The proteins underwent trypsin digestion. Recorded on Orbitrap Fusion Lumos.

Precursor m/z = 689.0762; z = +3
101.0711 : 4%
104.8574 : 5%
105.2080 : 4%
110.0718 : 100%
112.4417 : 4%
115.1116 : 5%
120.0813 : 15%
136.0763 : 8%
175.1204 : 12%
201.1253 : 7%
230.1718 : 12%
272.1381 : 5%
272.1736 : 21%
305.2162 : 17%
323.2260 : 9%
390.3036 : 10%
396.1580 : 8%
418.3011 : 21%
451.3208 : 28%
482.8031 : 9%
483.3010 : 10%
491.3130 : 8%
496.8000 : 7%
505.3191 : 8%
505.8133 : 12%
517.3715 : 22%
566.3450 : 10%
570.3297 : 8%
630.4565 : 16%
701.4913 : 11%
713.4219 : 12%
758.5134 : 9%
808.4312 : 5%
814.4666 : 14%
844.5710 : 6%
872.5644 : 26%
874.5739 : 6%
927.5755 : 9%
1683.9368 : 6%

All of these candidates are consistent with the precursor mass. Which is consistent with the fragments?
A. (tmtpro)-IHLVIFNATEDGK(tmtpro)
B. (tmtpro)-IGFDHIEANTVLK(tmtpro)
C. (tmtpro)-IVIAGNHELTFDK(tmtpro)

Choice C, (tmtpro)-IVIAGNHELTFDK(tmtpro). Matches among the b and y ions: 2 for A, 2 for B and 11 for C.

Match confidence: 90%
Matched peaks:
mz,ion
451.3208,y(1)
566.3450,y(2)
713.4219,y(3)
814.4666,y(4)
418.3011,b(1)
517.3715,b(2)
630.4565,b(3)
701.4913,b(4)
758.5134,b(5)
872.5644,b(6)
505.3191,b(7) 2+
496.8000,b(7)-NH3 2+
390.3036,a(1)
110.0718,Imm-H
120.0813,Imm-F
305.2162,tag ion